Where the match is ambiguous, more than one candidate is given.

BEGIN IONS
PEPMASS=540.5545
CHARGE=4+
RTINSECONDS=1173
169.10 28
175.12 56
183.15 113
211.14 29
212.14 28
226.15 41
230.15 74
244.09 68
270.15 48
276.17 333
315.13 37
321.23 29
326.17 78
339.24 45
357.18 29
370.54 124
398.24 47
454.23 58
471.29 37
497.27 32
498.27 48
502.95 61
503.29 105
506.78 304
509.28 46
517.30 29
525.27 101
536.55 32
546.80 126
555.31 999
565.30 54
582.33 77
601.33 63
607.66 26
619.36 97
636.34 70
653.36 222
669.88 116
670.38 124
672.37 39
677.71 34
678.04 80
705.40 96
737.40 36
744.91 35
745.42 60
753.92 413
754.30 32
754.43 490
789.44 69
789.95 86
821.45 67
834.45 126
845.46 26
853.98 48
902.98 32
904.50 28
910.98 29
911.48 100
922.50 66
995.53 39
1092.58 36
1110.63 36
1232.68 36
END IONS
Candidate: KPIDQAPATKPPSARPVETR
Conf.: 0.99
Close rivals: nothing close
Calculated mass: 2158.1859 Da
Precursor error: +1.4 ppm
Cleavages seen: 13 of 19
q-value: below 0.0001
Source protein: Ribosomal protein YmL11, mitochondrial (FUG_LOCUS55406, A0A2H3FNG9)
Location: 49-68
Organism: Gibberella zeae
Order taken from the database: D4-Q5, P12-R15, P16-E18
Assigned peaks:
175.12 → y(1)
276.17 → y(2)
601.33 → y(5)
506.78 → y(9)(2+)
555.31 → y(10)(2+)
370.54 → y(10)(3+)
619.36 → y(11)(2+)
669.88 → y(12)(2+)
705.40 → y(13)(2+)
753.92 → y(14)(2+)
502.95 → y(14)(3+)
789.44 → y(15)(2+)
910.98 → y(17)(2+)
607.66 → y(17)(3+)
677.71 → y(19)(3+)
226.15 → b(2)
339.24 → b(3)
582.33 → b(5)
653.36 → b(6)
821.45 → b(8)
922.50 → b(9)
995.53 → y(9)-NH3
498.27 → y(9)-NH3(2+)
1092.58 → y(10)-NH3
546.80 → y(10)-NH3(2+)
744.91 → y(14)-H2O(2+)
745.42 → y(14)-NH3(2+)
321.23 → b(3)-H2O
565.30 → b(5)-NH3
636.34 → b(6)-NH3
904.50 → b(9)-H2O
169.10 → internal AP
183.15 → internal PI-CO
211.14 → internal PI
212.14 → internal TK-H2O
230.15 → internal TK
244.09 → internal DQ
270.15 → internal PAT
315.13 → internal DQA
326.17 → internal PID
357.18 → internal IDQ
398.24 → internal PATK
454.23 → internal PIDQ
509.28 → internal PPSAR
525.27 → internal PIDQA
503.29 → y(14)(3+)+i
670.38 → y(12)(2+)+i
754.43 → y(14)(2+)+i

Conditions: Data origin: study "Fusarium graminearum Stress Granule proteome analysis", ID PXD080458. The sample analysed here came from Fusarium graminearum. Recorded for this sample: extract: stress granule-enriched fraction. Protein digestion was performed with trypsin. For these measurements the instrument was Q Exactive.